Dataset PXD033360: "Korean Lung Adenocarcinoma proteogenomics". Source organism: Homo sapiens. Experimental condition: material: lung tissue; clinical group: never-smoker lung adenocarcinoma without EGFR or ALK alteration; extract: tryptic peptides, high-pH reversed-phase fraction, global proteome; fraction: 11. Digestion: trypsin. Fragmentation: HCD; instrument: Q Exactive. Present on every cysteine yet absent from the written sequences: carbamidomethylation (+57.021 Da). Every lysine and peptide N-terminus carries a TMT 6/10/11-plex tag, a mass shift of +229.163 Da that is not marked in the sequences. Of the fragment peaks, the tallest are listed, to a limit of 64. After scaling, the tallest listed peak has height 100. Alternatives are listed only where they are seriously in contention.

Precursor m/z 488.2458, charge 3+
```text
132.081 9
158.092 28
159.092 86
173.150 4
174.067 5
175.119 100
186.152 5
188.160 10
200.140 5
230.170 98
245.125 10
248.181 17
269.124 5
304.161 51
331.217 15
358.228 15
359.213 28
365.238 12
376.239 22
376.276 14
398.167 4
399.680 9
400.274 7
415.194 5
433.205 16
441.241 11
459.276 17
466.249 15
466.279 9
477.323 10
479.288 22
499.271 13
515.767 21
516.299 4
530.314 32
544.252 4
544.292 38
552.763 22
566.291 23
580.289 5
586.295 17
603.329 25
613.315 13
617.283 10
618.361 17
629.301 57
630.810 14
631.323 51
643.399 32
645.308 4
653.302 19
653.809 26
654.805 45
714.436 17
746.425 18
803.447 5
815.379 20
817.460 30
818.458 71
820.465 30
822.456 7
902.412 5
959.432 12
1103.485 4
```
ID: EQGSWGREER
Chance of being right: 99%
Other candidates: nothing close
Precursor mass error: -0.5 ppm
Explained intensity: 53%
Backbone bonds with an ion: 6 of 9
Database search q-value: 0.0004
Protein: Galectin-7 (LGALS7, P47929)
Position in protein: 66-75
Neutral mass: 1461.716 Da
Residues whose order the peaks leave open: Q2-G3, W5-R7
Assigned peaks:
```text
132.081 9 (?)
158.092 28 (y1-NH3)
159.092 86 (W immonium)
173.150 4 (?)
174.067 5 (?)
175.119 100 (y1)
186.152 5 (?)
188.160 10 (?)
200.140 5 (?)
230.170 98 (cleaved tag)
245.125 10 (?)
248.181 17 (?)
269.124 5 (?)
304.161 51 (y2)
331.217 15 (a1)
358.228 15 (?)
359.213 28 (b1)
365.238 12 (?)
376.239 22 (?)
376.276 14 (?)
398.167 4 (?)
399.680 9 (?)
400.274 7 (?)
415.194 5 (y3-H2O)
433.205 16 (y3)
441.241 11 (?)
459.276 17 (a2)
466.249 15 (?)
466.279 9 (?)
477.323 10 (?)
479.288 22 (?)
499.271 13 (?)
515.767 21 (b7++)
516.299 4 (a3)
530.314 32 (?)
544.252 4 (y9-NH3++)
544.292 38 (b3)
552.763 22 (y9++)
566.291 23 (?)
580.289 5 (b8++)
586.295 17 (?)
603.329 25 (a4)
613.315 13 (b4-H2O)
617.283 10 (?)
618.361 17 (?)
629.301 57 (y5-NH3)
630.810 14 (?)
631.323 51 (b4)
643.399 32 (?)
645.308 4 (?)
653.302 19 (?)
653.809 26 (?)
654.805 45 (?)
714.436 17 (?)
746.425 18 (?)
803.447 5 (?)
815.379 20 (y6-NH3)
817.460 30 (?)
818.458 71 (?)
820.465 30 (?)
822.456 7 (?)
902.412 5 (y7-NH3)
959.432 12 (y8-NH3)
1103.485 4 (?)
```
Probably co-isolated: QTALASR [z=2] - 530.314 b3; 618.361 y6; 643.399 b4; 714.436 b5